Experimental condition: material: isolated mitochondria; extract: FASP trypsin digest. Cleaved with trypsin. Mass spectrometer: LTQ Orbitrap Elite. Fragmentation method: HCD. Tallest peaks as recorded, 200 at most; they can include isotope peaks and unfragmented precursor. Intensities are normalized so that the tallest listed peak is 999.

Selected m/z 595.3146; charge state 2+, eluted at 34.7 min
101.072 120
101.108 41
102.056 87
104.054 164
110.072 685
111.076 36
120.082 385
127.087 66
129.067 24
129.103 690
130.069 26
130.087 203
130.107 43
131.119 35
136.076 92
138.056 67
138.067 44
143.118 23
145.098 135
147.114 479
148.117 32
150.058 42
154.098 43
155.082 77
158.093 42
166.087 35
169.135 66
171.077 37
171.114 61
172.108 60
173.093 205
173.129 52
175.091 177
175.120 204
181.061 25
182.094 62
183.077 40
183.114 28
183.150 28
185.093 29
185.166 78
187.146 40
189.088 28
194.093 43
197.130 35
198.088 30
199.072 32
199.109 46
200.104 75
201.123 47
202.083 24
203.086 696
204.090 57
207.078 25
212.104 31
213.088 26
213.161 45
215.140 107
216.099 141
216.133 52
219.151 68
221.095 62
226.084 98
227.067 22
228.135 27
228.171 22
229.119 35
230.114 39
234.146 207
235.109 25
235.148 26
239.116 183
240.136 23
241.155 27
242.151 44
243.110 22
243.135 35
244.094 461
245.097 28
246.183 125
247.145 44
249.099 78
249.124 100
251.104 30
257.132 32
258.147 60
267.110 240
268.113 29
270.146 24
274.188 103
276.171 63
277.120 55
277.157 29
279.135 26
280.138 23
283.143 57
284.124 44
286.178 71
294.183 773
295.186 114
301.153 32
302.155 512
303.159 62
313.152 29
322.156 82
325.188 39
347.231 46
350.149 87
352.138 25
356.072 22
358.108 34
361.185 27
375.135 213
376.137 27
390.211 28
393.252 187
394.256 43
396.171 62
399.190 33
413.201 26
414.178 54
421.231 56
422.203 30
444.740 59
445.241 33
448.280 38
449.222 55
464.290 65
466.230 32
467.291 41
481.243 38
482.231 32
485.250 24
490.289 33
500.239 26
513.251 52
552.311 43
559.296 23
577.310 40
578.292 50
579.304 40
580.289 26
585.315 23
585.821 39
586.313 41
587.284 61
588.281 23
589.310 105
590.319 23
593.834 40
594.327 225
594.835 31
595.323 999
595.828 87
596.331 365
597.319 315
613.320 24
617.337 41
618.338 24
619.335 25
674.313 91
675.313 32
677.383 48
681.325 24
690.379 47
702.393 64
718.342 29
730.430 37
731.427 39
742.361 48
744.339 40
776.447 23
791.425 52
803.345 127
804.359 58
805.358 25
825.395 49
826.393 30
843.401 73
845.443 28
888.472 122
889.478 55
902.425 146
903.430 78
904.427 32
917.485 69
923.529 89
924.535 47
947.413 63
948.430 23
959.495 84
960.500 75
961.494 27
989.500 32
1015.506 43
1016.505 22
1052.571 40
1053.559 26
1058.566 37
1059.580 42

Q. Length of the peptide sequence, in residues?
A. Its length is 10 residues.

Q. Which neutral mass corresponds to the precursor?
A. Neutral mass = 2 × (m/z − 1.00728) = 1188.615 Da.

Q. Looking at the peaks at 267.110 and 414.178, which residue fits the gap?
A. The match is phenylalanine (F): gap 147.068, residue mass 147.068.

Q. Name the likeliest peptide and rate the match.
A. HEFVTQTISK
Assignment confidence: 0.99

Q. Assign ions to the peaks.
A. imm Q at 101.072, imm K at 101.108, imm E at 102.056, imm H at 110.072, imm H+i at 111.076, imm F at 120.082, y_1-H2O at 129.103, y_1-NH3 at 130.087, y_1-H2O+i at 130.107, y_1 at 147.114, y_1+i at 148.117, y_2-H2O at 216.133, y_2 at 234.146, y_2+i at 235.148, a_2 at 239.116, b_2-H2O at 249.099, b_2 at 267.110, b_2+i at 268.113, y_3 at 347.231, b_3-H2O at 396.171, b_7-H2O(2+) at 413.201, b_3 at 414.178, b_7(2+) at 422.203, y_4 at 448.280, a_4 at 485.250, b_4 at 513.251, p-H2O(2+) at 586.313, y_6 at 677.383, b_6 at 742.361, y_7 at 776.447, b_7-H2O at 825.395, b_7-H2O+i at 826.393, b_7 at 843.401, y_8 at 923.529, y_8+i at 924.535, y_9 at 1052.571
Likely co-fragmented peptide: KVNDILNQSR, 2+, precursor 593.83. Ions: y_1 at 175.120, b_2 at 228.171, y_3 at 390.211, y_5 at 617.337, y_6 at 730.430, y_8 at 959.495, y_9 at 1058.566